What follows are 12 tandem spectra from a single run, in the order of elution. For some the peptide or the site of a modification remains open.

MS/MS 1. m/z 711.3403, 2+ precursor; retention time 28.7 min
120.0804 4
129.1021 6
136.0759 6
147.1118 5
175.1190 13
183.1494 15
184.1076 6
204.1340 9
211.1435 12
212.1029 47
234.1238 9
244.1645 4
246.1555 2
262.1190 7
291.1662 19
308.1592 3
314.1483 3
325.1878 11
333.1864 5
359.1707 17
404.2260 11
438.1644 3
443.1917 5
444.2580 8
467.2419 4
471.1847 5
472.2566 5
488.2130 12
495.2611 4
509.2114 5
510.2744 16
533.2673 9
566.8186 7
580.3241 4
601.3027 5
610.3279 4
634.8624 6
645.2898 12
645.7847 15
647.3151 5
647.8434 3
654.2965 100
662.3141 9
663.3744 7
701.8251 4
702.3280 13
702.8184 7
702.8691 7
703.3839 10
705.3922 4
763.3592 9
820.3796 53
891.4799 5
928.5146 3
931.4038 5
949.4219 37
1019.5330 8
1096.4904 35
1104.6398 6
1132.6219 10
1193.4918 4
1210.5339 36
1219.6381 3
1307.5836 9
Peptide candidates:
1. IPNFEGTEEASAR as its M+1 isotope | firm
Share of listed intensity explained: 74%
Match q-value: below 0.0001
Order not shown by the fragments: none
Explained peaks:
  175.1190 y(1)
  246.1555 y(2)
  333.1864 y(3)
  404.2260 y(4)
  533.2673 y(5)
  662.3141 y(6)
  763.3592 y(7)
  820.3796 y(8)
  949.4219 y(9)
  1096.4904 y(10)
  1210.5339 y(11)
  1307.5836 y(12)
  654.2965 y(12)++
  211.1435 b(2)
  325.1878 b(3)
  472.2566 b(4)
  601.3027 b(5)
  645.2898 y(6)-NH3
  931.4038 y(9)-H2O
  1193.4918 y(11)-NH3
  645.7847 y(12)-NH3++
  308.1592 b(3)-NH3
  183.1494 a(2)
  444.2580 a(4)
  701.8251 precursor-H2O++
  702.3280 precursor-NH3++
  184.1076 int PN-CO
  212.1029 int PN
  234.1238 int NF-CO
  262.1190 int NF
  359.1707 int PNF
  488.2130 int PNFE
  120.0804 Imm-F

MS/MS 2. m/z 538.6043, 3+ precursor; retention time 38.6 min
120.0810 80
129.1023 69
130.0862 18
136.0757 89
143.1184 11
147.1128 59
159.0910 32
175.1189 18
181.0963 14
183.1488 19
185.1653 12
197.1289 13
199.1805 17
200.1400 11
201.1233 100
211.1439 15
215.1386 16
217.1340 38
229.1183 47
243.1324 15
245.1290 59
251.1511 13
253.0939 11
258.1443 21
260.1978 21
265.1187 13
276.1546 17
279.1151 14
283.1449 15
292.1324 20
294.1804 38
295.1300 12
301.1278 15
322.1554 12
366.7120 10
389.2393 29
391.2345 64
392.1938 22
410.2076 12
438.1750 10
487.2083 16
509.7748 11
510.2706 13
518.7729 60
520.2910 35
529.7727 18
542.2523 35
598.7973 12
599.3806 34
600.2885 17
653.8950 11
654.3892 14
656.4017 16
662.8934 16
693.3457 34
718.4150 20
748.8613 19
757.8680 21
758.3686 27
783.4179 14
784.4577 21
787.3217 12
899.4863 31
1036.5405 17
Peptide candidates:
1. VEWYHN(+0.98)GQPILEK | firm
Share of listed intensity explained: 53%
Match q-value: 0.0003
Order not shown by the fragments: W3-Y4, G7-Q8, P9-I10
Explained peaks:
  147.1128 y(1)
  276.1546 y(2)
  389.2393 y(3)
  599.3806 y(5)
  784.4577 y(7)
  899.4863 y(8)
  1036.5405 y(9)
  518.7729 y(9)++
  693.3457 y(11)++
  757.8680 y(12)++
  229.1183 b(2)
  129.1023 y(1)-H2O
  130.0862 y(1)-NH3
  258.1443 y(2)-H2O
  509.7748 y(9)-H2O++
  748.8613 y(12)-H2O++
  201.1233 a(2)
  183.1488 int PI-CO
  211.1439 int PI
  215.1386 int LE-CO
  243.1324 int LE
  253.0939 int HN(+0.98)
  301.1278 int YH
  438.1750 int HN(+0.98)GQ
  487.2083 int WYH
  136.0757 Imm-Y
  159.0910 Imm-W
  758.3686 y(12)++ isotope

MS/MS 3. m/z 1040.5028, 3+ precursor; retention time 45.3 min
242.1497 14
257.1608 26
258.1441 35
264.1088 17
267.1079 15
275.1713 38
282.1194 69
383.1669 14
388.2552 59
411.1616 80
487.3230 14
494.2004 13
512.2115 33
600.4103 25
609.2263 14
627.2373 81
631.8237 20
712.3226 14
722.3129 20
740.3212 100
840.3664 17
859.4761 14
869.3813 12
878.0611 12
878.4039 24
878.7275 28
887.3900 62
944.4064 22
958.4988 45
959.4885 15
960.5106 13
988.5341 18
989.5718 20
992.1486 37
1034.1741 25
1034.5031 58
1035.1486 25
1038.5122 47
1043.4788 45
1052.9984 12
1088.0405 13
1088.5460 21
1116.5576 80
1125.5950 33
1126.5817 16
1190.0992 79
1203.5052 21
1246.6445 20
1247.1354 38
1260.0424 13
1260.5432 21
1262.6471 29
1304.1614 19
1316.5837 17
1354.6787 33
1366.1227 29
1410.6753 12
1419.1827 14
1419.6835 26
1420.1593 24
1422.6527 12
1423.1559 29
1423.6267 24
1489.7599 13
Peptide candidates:
1. SGHETDIFGVC(+57.02)PTEVVQHHESGDLVIQK as its M+1 isotope | firm
Share of listed intensity explained: 88%
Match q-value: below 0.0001
Order not shown by the fragments: S1-G2, P12-V15, V16-Q17, S21-D23, Q27-K28
Explained peaks:
  275.1713 y(2)
  388.2552 y(3)
  487.3230 y(4)
  600.4103 y(5)
  859.4761 y(8)
  988.5341 y(9)
  1125.5950 y(10)
  1262.6471 y(11)
  631.8237 y(11)++
  1489.7599 y(13)
  958.4988 y(17)++
  1038.5122 y(18)++
  1088.0405 y(19)++
  1116.5576 y(20)++
  1190.0992 y(21)++
  1246.6445 y(22)++
  1304.1614 y(23)++
  1354.6787 y(24)++
  1419.1827 y(25)++
  992.1486 y(26)+++
  282.1194 b(3)
  411.1616 b(4)
  512.2115 b(5)
  627.2373 b(6)
  740.3212 b(7)
  887.3900 b(8)
  944.4064 b(9)
  1043.4788 b(10)
  1203.5052 b(11)
  1260.0424 b(23)++
  1316.5837 b(24)++
  1366.1227 b(25)++
  1422.6527 b(26)++
  257.1608 y(2)-H2O
  258.1441 y(2)-NH3
  1410.6753 y(25)-NH3++
  264.1088 b(3)-H2O
  494.2004 b(5)-H2O
  609.2263 b(6)-H2O
  722.3129 b(7)-H2O
  869.3813 b(8)-H2O
  383.1669 a(4)
  712.3226 a(7)
  1034.1741 precursor-H2O+++
  1034.5031 precursor-NH3+++
  242.1497 int IQ
  267.1079 int HE
  1088.5460 y(19)++ isotope
  1247.1354 y(22)++ isotope
  1260.5432 b(23)++ isotope
  1419.6835 y(25)++ isotope
  1423.1559 b(26)++ isotope

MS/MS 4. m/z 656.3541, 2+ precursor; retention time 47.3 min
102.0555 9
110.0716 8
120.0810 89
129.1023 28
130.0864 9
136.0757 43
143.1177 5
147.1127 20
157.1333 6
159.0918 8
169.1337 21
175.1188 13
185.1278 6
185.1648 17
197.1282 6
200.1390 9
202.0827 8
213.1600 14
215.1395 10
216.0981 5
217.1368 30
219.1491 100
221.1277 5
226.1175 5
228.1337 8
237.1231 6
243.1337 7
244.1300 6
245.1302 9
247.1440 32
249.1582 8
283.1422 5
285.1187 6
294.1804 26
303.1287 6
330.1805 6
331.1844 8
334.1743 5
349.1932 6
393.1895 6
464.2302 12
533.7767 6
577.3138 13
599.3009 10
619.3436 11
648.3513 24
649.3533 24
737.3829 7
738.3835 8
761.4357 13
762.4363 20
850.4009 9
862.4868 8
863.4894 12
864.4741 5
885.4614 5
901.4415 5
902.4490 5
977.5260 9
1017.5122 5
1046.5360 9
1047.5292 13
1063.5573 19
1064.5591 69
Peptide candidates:
1. FVSNTLALAMSR as its M+2 isotope | firm
Share of listed intensity explained: 51%
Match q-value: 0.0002
Order not shown by the fragments: F1-V2, M10-S11
Explained peaks:
  175.1188 y(1)
  393.1895 y(3)
  464.2302 y(4)
  577.3138 y(5)
  648.3513 y(6)
  761.4357 y(7)
  862.4868 y(8)
  1063.5573 y(10)
  247.1440 b(2)
  334.1743 b(3)
  1046.5360 y(10)-NH3
  219.1491 a(2)
  285.1187 int SNT-H2O
  303.1287 int SNT
  120.0810 Imm-F
  649.3533 y(6) isotope
  762.4363 y(7) isotope
  863.4894 y(8) isotope
  1064.5591 y(10) isotope

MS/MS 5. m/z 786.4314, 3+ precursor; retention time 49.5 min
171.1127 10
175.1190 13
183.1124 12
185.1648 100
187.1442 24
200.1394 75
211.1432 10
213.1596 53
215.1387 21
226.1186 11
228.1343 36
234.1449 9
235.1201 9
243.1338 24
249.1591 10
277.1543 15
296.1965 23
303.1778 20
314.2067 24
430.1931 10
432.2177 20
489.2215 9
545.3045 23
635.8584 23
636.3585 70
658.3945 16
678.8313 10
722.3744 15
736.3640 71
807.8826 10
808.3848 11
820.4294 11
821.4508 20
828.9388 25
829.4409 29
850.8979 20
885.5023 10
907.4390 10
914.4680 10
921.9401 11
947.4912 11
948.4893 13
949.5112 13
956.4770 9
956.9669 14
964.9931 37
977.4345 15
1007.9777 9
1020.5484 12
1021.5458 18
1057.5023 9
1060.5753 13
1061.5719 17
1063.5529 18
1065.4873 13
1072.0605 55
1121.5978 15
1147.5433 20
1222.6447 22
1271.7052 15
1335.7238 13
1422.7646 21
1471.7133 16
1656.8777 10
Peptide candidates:
1. IVTITGNPHSITTAQYLIEQR as its M+2 isotope | firm
Share of listed intensity explained: 55%
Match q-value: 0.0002
Order not shown by the fragments: I1-V2, G6-N7, P8-H9
Explained peaks:
  175.1190 y(1)
  303.1778 y(2)
  432.2177 y(3)
  545.3045 y(4)
  658.3945 y(5)
  821.4508 y(6)
  949.5112 y(7)
  1121.5978 y(9)
  1222.6447 y(10)
  1422.7646 y(12)
  1656.8777 y(14)
  828.9388 y(14)++
  914.4680 y(16)++
  964.9931 y(17)++
  1021.5458 y(18)++
  1072.0605 y(19)++
  213.1596 b(2)
  314.2067 b(3)
  1020.5484 b(10)
  1335.7238 b(13)
  820.4294 y(14)-NH3++
  956.4770 y(17)-NH3++
  1063.5529 y(19)-NH3++
  296.1965 b(3)-H2O
  185.1648 a(2)
  187.1442 int TI-CO
  215.1387 int TI
  235.1201 int PH
  243.1338 int IE
  249.1591 int YL-CO
  277.1543 int YL
  829.4409 y(14)++ isotope

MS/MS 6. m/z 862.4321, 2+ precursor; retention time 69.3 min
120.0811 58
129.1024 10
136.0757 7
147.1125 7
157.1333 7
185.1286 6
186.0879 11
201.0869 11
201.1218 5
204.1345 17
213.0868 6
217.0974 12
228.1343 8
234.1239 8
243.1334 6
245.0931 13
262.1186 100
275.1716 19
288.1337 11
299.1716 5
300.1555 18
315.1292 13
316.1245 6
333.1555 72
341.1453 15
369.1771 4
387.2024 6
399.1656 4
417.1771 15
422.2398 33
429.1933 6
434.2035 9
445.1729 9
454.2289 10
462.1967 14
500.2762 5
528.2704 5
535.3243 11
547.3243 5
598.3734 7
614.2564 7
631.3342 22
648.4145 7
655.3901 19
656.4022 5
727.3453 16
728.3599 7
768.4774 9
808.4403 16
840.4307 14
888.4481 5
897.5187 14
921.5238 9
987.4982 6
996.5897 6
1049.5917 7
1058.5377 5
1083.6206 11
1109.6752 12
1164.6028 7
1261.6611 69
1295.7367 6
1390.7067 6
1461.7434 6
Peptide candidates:
1. FNAEPDQLC(+57.02)LIFAGK as its M+1 isotope | firm
Share of listed intensity explained: 70%
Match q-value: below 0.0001
Order not shown by the fragments: F1-N2
Explained peaks:
  147.1125 y(1)
  204.1345 y(2)
  275.1716 y(3)
  422.2398 y(4)
  535.3243 y(5)
  648.4145 y(6)
  808.4403 y(7)
  921.5238 y(8)
  1049.5917 y(9)
  1164.6028 y(10)
  1261.6611 y(11)
  631.3342 y(11)++
  1390.7067 y(12)
  1461.7434 y(13)
  262.1186 b(2)
  333.1555 b(3)
  462.1967 b(4)
  129.1024 y(1)-H2O
  245.0931 b(2)-NH3
  445.1729 b(4)-NH3
  234.1239 a(2)
  434.2035 a(4)
  186.0879 int NA
  201.0869 int AE
  213.0868 int PD
  315.1292 int NAE
  341.1453 int PDQ
  454.2289 int PDQL
  614.2564 int PDQLC(+57.02)
  727.3453 int PDQLC(+57.02)L
  120.0811 Imm-F

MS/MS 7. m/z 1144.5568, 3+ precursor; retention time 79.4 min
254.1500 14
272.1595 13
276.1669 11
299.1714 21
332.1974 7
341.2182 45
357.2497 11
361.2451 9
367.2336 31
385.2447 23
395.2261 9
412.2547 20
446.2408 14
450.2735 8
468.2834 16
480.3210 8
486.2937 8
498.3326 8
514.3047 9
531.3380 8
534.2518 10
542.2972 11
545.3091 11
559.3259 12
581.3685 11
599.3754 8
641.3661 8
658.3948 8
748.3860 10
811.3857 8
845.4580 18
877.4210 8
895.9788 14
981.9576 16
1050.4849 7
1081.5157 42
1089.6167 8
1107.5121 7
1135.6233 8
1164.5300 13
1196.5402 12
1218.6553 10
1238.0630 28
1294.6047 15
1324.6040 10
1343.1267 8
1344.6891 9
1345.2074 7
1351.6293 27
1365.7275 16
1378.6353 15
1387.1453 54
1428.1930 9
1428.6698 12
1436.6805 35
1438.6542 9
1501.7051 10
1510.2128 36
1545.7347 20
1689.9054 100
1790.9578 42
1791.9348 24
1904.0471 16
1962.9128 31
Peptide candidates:
1. LNLAFVANLFNNHPGLEQNGADGFETIEETR as its M+1 isotope | firm
Share of listed intensity explained: 54%
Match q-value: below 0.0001
Order not shown by the fragments: L1-L3, P14-Q18, G20-A21, G23-F24, T26-I27, T30-R31
Explained peaks:
  276.1669 y(2)
  534.2518 y(4)
  748.3860 y(6)
  877.4210 y(7)
  1081.5157 y(9)
  1196.5402 y(10)
  1324.6040 y(12)
  1438.6542 y(13)
  1962.9128 y(18)
  981.9576 y(18)++
  1050.4849 y(19)++
  1107.5121 y(20)++
  1164.5300 y(21)++
  1238.0630 y(22)++
  1294.6047 y(23)++
  1351.6293 y(24)++
  1387.1453 y(25)++
  1436.6805 y(26)++
  1510.2128 y(27)++
  1545.7347 y(28)++
  341.2182 b(3)
  412.2547 b(4)
  559.3259 b(5)
  658.3948 b(6)
  1378.6353 y(25)-NH3++
  1501.7051 y(27)-NH3++
  395.2261 b(4)-NH3
  542.2972 b(5)-NH3
  641.3661 b(6)-NH3
  299.1714 int NLA
  332.1974 int LAF
  446.2408 int NLAF

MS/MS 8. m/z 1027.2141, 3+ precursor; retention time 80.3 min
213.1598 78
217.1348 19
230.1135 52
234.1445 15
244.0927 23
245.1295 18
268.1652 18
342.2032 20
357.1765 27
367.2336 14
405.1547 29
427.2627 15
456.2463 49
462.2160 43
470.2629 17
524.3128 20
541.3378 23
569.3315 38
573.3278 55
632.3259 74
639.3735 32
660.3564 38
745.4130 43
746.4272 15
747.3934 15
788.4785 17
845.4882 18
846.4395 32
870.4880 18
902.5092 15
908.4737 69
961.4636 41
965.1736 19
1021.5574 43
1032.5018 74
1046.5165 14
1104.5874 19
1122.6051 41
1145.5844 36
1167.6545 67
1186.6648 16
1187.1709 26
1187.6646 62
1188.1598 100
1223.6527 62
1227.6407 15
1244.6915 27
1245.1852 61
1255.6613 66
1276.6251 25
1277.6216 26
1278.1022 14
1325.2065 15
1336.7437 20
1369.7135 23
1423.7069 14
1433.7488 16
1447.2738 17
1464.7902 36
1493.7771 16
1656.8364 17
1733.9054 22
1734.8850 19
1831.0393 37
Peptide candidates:
1. VLENIGEDSYKPGIVGALTTLYLGIGEEK as its M+1 isotope | firm
Share of listed intensity explained: 43%
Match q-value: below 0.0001
Order not shown by the fragments: V1-L2, G6-K11, P12-V15, G16-A17, G24-I25, G26-K29
Explained peaks:
  462.2160 y(4)
  632.3259 y(6)
  745.4130 y(7)
  908.4737 y(8)
  1021.5574 y(9)
  1122.6051 y(10)
  1223.6527 y(11)
  1336.7437 y(12)
  1464.7902 y(14)
  1831.0393 y(18)
  1255.6613 y(24)++
  1433.7488 y(27)++
  213.1598 b(2)
  342.2032 b(3)
  456.2463 b(4)
  569.3315 b(5)
  1104.5874 y(10)-H2O
  660.3564 y(12)-NH3++
  541.3378 a(5)
  268.1652 int PGI
  357.1765 int LEN
  367.2336 int PGIV
  470.2629 int LENI

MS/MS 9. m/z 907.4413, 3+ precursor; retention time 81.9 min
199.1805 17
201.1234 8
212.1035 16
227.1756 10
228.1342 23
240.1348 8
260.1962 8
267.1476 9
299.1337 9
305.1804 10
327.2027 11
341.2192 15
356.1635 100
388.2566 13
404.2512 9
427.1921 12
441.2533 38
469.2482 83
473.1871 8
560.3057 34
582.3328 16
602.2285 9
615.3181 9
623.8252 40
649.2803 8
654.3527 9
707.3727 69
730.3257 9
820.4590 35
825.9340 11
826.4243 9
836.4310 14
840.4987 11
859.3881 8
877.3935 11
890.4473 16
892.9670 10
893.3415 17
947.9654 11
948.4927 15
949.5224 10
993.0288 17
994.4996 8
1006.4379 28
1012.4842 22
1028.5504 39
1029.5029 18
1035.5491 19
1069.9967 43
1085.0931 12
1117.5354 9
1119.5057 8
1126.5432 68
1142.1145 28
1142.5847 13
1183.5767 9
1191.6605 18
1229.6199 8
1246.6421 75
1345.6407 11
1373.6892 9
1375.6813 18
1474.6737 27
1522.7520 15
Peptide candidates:
1. C(+39.99)VLILDEDEKFEPNSQIFGDQIK | fair
Explained peaks:
  260.1962 y(2)
  388.2566 y(3)
  560.3057 y(5)
  707.3727 y(6)
  820.4590 y(7)
  1035.5491 y(9)
  1246.6421 y(11)
  623.8252 y(11)++
  1375.6813 y(12)
  1522.7520 y(13)
  825.9340 y(14)++
  890.4473 y(15)++
  947.9654 y(16)++
  1012.4842 y(17)++
  1069.9967 y(18)++
  1126.5432 y(19)++
  356.1635 b(3)
  469.2482 b(4)
  582.3328 b(5)
  1345.6407 b(11)
  1474.6737 b(12)
  1229.6199 y(11)-NH3
  615.3181 y(11)-NH3++
  1117.5354 y(19)-H2O++
  441.2533 a(4)
  199.1805 int LI-CO
  212.1035 int PN
  227.1756 int LI
  299.1337 int PNS
  427.1921 int PNSQ
  473.1871 int LDED

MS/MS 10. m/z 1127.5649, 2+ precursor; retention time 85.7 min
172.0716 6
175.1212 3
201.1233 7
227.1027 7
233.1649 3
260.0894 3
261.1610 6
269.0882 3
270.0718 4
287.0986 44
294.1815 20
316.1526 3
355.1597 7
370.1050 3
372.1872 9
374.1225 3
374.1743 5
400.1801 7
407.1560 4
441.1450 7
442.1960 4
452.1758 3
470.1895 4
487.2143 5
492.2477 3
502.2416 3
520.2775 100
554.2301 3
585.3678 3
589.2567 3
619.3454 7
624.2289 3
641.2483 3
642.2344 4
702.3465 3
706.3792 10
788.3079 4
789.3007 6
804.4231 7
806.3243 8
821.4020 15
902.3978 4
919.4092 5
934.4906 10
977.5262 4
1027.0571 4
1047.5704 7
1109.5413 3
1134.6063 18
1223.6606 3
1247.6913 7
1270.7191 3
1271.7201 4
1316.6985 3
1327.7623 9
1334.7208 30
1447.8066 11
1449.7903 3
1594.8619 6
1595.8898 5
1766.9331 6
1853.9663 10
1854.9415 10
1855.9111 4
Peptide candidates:
1. GNDISGDFISLSLIDSVPEFK as its M+1 isotope | firm
Share of listed intensity explained: 78%
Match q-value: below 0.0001
Order not shown by the fragments: G1-N2, G6-D7, P18-E19, F20-K21
Explained peaks:
  294.1815 y(2)
  520.2775 y(4)
  619.3454 y(5)
  706.3792 y(6)
  821.4020 y(7)
  934.4906 y(8)
  1047.5704 y(9)
  1134.6063 y(10)
  1247.6913 y(11)
  1334.7208 y(12)
  1447.8066 y(13)
  1594.8619 y(14)
  1766.9331 y(16)
  1853.9663 y(17)
  172.0716 b(2)
  287.0986 b(3)
  400.1801 b(4)
  487.2143 b(5)
  806.3243 b(8)
  919.4092 b(9)
  1316.6985 y(12)-H2O
  269.0882 b(3)-H2O
  270.0718 b(3)-NH3
  470.1895 b(5)-NH3
  641.2483 b(7)-H2O
  642.2344 b(7)-NH3
  789.3007 b(8)-NH3
  902.3978 b(9)-NH3
  372.1872 a(4)
  201.1233 int IS
  227.1027 int PE
  233.1649 int FI-CO
  260.0894 int SGD
  261.1610 int FI
  316.1526 int DIS
  374.1743 int PEF
  407.1560 int SGDF

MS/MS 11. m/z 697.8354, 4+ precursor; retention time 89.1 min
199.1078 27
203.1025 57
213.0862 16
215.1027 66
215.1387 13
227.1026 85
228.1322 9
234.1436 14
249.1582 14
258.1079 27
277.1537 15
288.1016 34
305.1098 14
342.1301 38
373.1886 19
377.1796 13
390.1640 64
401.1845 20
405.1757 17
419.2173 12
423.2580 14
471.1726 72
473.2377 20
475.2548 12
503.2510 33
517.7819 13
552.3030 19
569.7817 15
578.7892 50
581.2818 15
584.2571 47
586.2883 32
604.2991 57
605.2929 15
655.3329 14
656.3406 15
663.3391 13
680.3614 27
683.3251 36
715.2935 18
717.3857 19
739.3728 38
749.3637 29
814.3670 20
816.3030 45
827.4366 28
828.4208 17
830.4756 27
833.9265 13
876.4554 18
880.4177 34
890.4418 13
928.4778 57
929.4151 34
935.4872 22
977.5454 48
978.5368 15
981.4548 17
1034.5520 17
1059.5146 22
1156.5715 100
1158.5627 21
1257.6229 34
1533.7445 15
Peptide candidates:
1. DVMPDEEIVPEYLTPMTFQEYLK as its M+1 isotope | firm
Share of listed intensity explained: 51%
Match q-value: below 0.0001
Order not shown by the fragments: D1-V2, M3-E7, I8-V9, P10-E11, Y12-L13, Y21-K23
Explained peaks:
  423.2580 y(3)
  552.3030 y(4)
  680.3614 y(5)
  827.4366 y(6)
  928.4778 y(7)
  1059.5146 y(8)
  1156.5715 y(9)
  578.7892 y(9)++
  1257.6229 y(10)
  1533.7445 y(12)
  880.4177 y(14)++
  215.1027 b(2)
  816.3030 b(7)
  663.3391 y(5)-NH3
  569.7817 y(9)-H2O++
  342.1301 int PDE
  377.1796 int TFQ
  390.1640 int PEY
  405.1757 int FQE
  471.1726 int PDEE
  475.2548 int YLTP
  503.2510 int PEYL
  584.2571 int PDEEI
  604.2991 int PEYLT
  683.3251 int PDEEIV

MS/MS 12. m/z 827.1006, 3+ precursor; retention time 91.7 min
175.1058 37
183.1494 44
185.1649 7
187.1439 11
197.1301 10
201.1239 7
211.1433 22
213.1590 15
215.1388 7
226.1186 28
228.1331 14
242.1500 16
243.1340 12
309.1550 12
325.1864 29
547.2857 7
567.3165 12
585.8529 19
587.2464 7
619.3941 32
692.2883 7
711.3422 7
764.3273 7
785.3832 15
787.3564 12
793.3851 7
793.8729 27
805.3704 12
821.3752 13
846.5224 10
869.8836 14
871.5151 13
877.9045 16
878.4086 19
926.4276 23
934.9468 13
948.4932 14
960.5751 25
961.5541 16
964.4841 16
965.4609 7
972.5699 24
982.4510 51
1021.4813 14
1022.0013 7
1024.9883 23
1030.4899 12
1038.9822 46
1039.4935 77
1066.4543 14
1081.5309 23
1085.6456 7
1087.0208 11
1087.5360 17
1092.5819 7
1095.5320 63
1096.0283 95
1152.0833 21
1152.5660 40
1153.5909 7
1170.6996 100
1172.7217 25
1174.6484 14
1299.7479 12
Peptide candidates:
1. DPQTYSIC(+57.02)TLQPLNNIFALIR as its M+2 isotope | fair
2. DPQTYSIC(+57.02)TLQ(+0.98)PLNNIFALIR as its M+1 isotope | speculative
Explained peaks (best match):
  619.3941 y(5)
  846.5224 y(7)
  960.5751 y(8)
  1170.6996 y(10)
  585.8529 y(10)++
  692.2883 b(6)
  805.3704 b(7)
  1066.4543 b(9)
  587.2464 b(5)-H2O
  787.3564 b(7)-H2O

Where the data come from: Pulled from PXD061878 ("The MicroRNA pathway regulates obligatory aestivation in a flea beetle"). Derived from Psylliodes chrysocephalus. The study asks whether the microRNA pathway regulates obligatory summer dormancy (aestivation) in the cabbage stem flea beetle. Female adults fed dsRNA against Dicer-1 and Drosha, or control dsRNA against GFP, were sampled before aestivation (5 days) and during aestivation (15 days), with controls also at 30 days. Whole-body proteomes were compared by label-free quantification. Conditions of this sample: material: whole body, adult females (pool of 4). Cleavage enzyme: trypsin. Which instrument and fragmentation? Q Exactive and HCD.